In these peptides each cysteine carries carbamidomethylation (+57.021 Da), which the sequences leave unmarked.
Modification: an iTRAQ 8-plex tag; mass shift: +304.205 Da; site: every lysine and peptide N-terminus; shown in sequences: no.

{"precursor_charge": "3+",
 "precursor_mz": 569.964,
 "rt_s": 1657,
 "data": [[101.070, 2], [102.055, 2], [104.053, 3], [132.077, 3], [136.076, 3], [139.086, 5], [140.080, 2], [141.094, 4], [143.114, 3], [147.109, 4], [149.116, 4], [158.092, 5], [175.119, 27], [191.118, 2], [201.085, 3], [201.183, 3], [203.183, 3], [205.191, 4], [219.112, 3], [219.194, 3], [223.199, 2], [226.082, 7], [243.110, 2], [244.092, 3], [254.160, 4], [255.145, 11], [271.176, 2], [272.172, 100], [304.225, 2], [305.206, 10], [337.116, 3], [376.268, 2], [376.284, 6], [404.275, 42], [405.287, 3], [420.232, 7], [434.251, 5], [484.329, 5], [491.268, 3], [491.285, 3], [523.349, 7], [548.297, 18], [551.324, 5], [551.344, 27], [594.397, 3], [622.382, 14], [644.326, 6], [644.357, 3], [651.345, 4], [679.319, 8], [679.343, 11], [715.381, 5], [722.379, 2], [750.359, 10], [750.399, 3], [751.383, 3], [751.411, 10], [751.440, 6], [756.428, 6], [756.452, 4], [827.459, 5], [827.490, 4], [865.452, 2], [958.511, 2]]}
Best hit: VFAENQAGLSDPR - 99%
Modifications: only the fixed ones; Share of listed intensity explained: 60%; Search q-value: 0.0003; Protein match: Titin (TTN, A0ABI8A553); Location: 28590-28602; Neutral mass: 1706.870 Da; Residues whose order the peaks leave open: N5-Q6, G8-D11
Matched peaks:
mz,ion
101.070,immonium Q
102.055,immonium E
158.092,y1-17
175.119,y1
191.118,internal-FA-28
201.085,internal-AE
219.112,internal-FA
226.082,internal-EN-18
244.092,internal-EN
254.160,y2-18
255.145,y2-17
272.172,y2
376.284,a1
404.275,b1
523.349,a2
551.344,b2
594.397,a3
622.382,b3
644.326,y6
715.381,y7
751.440,b4

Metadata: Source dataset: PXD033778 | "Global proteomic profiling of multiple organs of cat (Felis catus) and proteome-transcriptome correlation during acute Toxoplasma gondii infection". Organism(s): Felis catus. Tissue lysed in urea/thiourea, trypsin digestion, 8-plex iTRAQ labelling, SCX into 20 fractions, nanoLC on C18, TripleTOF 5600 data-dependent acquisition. The sample: time: 7 days post-infection. Proteins were subjected to digestion with trypsin. Spectra from TripleTOF 5600.